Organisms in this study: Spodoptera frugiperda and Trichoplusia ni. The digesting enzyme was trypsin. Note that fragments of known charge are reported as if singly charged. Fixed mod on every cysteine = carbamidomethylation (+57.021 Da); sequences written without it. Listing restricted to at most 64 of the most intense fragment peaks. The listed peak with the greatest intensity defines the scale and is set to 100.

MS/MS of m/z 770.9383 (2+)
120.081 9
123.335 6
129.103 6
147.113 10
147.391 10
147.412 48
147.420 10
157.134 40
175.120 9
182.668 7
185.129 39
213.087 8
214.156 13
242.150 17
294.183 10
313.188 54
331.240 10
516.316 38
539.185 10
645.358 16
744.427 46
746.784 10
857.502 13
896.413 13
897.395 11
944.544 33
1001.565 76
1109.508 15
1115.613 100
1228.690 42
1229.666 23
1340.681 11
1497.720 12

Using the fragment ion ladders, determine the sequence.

The precursor ion (m/z 770.9383, charge 2+) has a neutral mass of 1539.862 Da.

Start at 19.018 (water plus a proton) and follow the y series from the C-terminus:
y1 147.113: +128.095 = K
y3 331.240: +184.127 = a gap that could be A + L/I
y5 516.316: +185.076 = a gap that could be A + N, or G + Q
y6 645.358: +129.042 = E
y7 744.427: +99.069 = V
y8 857.502: +113.075 = L/I
y9 944.544: +87.042 = S
y10 1001.565: +57.021 = G
y11 1115.613: +114.048 = N
y12 1228.690: +113.077 = L/I
End of the y ladder to MH+: 312.18 = an unassigned stretch

b series, N-terminal residue first, counted from a proton (1.007):
b2 185.129: +184.122 = a gap that could be A + L/I
b3 313.188: +128.059 = Q

Together the steps give (184.122 Da)QLNGSLVE(185.076 Da)(184.127 Da)K, with each open stretch written as its mass. I and L are not distinguished.

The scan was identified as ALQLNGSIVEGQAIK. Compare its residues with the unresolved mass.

- AL: calculated 184.121, observed 184.122
- GQ: calculated 185.080, observed 185.076
- AI: calculated 184.121, observed 184.127
Its calculated mass is 1539.862 Da, and the precursor gives 1539.862.

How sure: 99%
Annotation: 1115.613 (y(11)), 1001.565 (y(10)), 313.188 (b(3)), 744.427 (y(7)), 1228.690 (y(12)), 157.134 (a(2)), 185.129 (b(2)), 516.316 (y(5)), 944.544 (y(9)), 242.150 (internal LQ), 645.358 (y(6)), 857.502 (y(8)), 214.156 (internal LQ-CO), 147.113 (y(1)), 331.240 (y(3)), 129.103 (y(1)-H2O)